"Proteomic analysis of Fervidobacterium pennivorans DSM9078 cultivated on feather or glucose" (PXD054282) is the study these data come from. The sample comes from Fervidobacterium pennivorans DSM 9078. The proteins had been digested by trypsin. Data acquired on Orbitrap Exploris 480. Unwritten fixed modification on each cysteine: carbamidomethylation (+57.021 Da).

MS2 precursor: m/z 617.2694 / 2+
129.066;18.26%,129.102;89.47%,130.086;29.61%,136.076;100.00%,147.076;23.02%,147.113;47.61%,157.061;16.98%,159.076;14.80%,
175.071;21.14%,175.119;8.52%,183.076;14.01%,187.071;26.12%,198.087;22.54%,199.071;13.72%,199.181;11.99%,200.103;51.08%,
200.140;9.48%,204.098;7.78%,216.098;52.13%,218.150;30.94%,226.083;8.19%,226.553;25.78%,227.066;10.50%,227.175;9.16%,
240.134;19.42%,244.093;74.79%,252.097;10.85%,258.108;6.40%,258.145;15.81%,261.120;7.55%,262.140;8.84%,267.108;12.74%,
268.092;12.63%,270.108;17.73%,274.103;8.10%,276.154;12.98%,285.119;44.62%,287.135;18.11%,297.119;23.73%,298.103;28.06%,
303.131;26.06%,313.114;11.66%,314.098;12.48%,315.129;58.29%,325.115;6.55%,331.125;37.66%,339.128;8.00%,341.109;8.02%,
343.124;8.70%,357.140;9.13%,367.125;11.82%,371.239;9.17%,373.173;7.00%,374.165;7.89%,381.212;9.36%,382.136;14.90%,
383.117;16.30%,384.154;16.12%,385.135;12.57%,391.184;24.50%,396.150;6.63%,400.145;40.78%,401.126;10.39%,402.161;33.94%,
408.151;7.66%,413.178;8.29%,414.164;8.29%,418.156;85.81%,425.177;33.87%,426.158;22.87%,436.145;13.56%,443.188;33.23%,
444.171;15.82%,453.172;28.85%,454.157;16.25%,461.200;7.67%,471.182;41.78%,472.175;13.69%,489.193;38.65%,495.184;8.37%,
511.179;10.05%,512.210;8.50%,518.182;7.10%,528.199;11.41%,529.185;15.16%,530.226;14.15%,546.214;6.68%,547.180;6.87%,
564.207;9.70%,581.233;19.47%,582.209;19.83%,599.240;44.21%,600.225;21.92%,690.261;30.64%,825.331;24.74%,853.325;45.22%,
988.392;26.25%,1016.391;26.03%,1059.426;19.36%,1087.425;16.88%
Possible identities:
* RDNGSCYYAK [0.99]
Calculated monoisotopic mass: 1232.5244 Da
Precursor error: -0.1 ppm
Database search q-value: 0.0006
Cleavage: one end was not made by the enzyme
Residues the ladder does not order: R1-S5
Matched peaks:
imm(Y): 136.076
y1-H2O: 129.102
b7-H2O^2: 418.156
y1: 147.113
b7: 853.325
y2: 218.150
b6: 690.261
y1-NH3: 130.086
a8: 988.392
b8: 1016.391
a7: 825.331
y9-H2O: 1059.426
b9: 1087.425
b5: 530.226
y2-H2O: 200.140
y3: 381.212